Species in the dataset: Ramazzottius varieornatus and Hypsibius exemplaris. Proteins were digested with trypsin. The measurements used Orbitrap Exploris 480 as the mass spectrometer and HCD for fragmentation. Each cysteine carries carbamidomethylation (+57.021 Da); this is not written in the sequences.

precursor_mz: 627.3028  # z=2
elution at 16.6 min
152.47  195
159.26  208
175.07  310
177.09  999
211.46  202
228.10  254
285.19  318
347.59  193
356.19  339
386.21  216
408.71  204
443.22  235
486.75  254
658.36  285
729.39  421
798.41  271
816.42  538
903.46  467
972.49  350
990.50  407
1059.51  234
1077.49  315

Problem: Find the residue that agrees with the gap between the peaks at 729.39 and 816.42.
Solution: That is a gap of 87.03, so it matches serine (S) (residue mass 87.03).

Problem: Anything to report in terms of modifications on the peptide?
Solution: No, none.

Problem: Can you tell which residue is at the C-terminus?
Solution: A, that is, alanine.

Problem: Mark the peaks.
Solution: y2+ +SA = 177.09, b3+ +KGV = 285.19, b8+ = 658.36, b9+ +A = 729.39, b10+ +S = 816.42, b10++ = 408.71, b11+ +S = 903.46, b12+ +S = 990.50, b9-H2O++ = 356.19, b10-H2O+ = 798.41, b11-H2O++ = 443.22, b12-H2O+ = 972.49, b12-H2O++ = 486.75, b13-H2O+ = 1059.51, int SS = 175.07

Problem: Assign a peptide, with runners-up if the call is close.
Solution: KGVSAAGSASSSSSA
ID confidence: 0.99
Alternatives: none

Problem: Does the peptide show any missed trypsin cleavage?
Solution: 1 in total, after K1.

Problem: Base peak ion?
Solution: mz=177.09; ion=y2+; description=the last 2 residues (SA), charge 1+